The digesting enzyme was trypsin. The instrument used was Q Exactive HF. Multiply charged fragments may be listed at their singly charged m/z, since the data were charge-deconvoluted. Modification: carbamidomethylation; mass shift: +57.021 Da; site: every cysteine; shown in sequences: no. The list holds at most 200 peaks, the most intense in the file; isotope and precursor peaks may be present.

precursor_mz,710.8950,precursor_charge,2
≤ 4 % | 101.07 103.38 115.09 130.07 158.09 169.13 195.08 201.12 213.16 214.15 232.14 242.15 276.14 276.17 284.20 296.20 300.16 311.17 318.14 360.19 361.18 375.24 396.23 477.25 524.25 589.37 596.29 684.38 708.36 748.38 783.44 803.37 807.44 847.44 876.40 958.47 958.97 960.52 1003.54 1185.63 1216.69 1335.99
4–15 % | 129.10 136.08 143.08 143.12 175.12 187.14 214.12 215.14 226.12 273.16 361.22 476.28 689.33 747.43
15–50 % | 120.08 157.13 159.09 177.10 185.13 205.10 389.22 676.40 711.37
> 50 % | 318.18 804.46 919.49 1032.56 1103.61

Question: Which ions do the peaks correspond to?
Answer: [(175.12, "y1+ +R"), (276.17, "y2+ +T"), (375.24, "y3+ +V"), (476.28, "y4+ +T"), (589.37, "y5+ +L"), (676.40, "y6+ +S"), (747.43, "y7+ +A"), (804.46, "y8+ +G"), (919.49, "y9+ +D"), (1032.56, "y10+ +I"), (1103.61, "y11+ +A"), (1216.69, "y12+ +I"), (205.10, "b2+ +GF"), (318.18, "b3+ +I"), (389.22, "b4+ +A"), (158.09, "y1-NH3+"), (177.10, "a2+"), (361.22, "a4+"), (157.13, "internal-IA-CO"), (185.13, "internal-IA"), (187.14, "internal-LT-CO"), (201.12, "internal-SL"), (215.14, "internal-LT"), (300.16, "internal-AID"), (120.08, "F immonium")]

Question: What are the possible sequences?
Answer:
1. GFIAIDGASLTVTR: confident

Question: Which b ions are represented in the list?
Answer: b2, b3 and b4.

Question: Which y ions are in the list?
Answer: y1, y2, y3, y4, y5, y6, y7, y8, y9, y10, y11 and y12.

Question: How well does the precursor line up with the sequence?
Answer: Taking 710.8934 as the calculated m/z, the error equals +2.3 ppm.

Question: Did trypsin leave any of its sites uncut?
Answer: Missed cleavages: none.